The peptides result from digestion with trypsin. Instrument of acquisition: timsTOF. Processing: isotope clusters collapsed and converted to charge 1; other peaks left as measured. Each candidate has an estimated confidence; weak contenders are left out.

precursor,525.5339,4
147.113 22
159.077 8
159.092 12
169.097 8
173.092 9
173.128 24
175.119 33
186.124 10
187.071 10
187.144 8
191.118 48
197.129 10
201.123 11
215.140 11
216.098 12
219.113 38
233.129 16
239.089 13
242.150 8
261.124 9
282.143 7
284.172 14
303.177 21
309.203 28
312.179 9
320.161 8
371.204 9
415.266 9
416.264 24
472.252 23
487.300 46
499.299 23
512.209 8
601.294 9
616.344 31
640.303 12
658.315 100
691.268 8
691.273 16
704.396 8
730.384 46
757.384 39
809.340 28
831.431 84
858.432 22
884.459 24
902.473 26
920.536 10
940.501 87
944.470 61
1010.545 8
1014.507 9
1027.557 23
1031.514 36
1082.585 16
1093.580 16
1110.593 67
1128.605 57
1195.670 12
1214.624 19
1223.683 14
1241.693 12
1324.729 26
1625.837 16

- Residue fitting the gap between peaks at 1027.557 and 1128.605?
  The observed gap, 101.048, agrees with the residue mass of threonine (T), 101.048.

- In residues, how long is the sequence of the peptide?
  The peptide has 20 residues.

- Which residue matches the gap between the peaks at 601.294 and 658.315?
  A gap of 57.021 fits glycine (G), residue mass 57.021.

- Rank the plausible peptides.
  KGTKPPSPYATITVGETSHK (prob. 99%)

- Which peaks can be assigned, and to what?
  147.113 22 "y1"
159.077 8 "?"
159.092 12 "?"
169.097 8 "b2-NH3"
173.092 9 "?"
173.128 24 "?"
175.119 33 "?"
186.124 10 "b2"
187.071 10 "?"
187.144 8 "?"
191.118 48 "?"
197.129 10 "?"
201.123 11 "?"
215.140 11 "?"
216.098 12 "?"
219.113 38 "?"
233.129 16 "?"
239.089 13 "?"
242.150 8 "?"
261.124 9 "?"
282.143 7 "internal-PPS"
284.172 14 "y2"
303.177 21 "?"
309.203 28 "?"
312.179 9 "?"
320.161 8 "?"
371.204 9 "y3"
415.266 9 "b4"
416.264 24 "?"
472.252 23 "y4"
487.300 46 "?"
499.299 23 "?"
512.209 8 "?"
601.294 9 "y5"
616.344 31 "?"
640.303 12 "y6-H2O"
658.315 100 "y6"
691.268 8 "?"
691.273 16 "?"
704.396 8 "?"
730.384 46 "?"
757.384 39 "y7"
809.340 28 "?"
831.431 84 "?"
858.432 22 "y8"
884.459 24 "?"
902.473 26 "?"
920.536 10 "?"
940.501 87 "?"
944.470 61 "?"
1010.545 8 "?"
1014.507 9 "?"
1027.557 23 "b10"
1031.514 36 "?"
1082.585 16 "?"
1093.580 16 "?"
1110.593 67 "b11-H2O"
1128.605 57 "b11"
1195.670 12 "?"
1214.624 19 "?"
1223.683 14 "b12-H2O"
1241.693 12 "b12"
1324.729 26 "b13-H2O"
1625.837 16 "?"

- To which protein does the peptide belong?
  Extended synaptotagmin-1 (Esyt1, Q3U7R1), residues 801 to 820.

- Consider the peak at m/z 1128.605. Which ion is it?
  The ion b11 gives the peak at m/z 1128.605; it corresponds to the first 11 residues (KGTKPPSPYAT), charge 1+.

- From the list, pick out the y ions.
  y1, y2, y3, y4, y5, y6, y7 and y8.

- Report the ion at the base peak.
  m/z 658.315 = y6; the last 6 residues (GETSHK), charge 1+.